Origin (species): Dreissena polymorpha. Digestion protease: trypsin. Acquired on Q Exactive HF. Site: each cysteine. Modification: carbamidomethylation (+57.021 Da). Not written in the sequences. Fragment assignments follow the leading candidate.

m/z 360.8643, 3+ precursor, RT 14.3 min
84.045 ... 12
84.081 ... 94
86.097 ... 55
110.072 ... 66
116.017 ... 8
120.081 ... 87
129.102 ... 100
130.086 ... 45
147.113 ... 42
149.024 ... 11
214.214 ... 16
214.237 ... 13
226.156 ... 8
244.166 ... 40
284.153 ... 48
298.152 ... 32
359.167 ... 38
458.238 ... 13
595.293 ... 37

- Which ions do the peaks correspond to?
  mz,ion
147.113,y_1
244.166,y_2
359.167,b_3
458.238,b_4
595.293,b_5
298.152,b_5++
129.102,y_1-H2O
130.086,y_1-NH3
226.156,y_2-H2O
84.045,imm(E-H2O)
84.081,imm(K-NH3)
86.097,imm(L/I)
110.072,imm(H)

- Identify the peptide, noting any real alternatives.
  SRDVHLEPK - 99%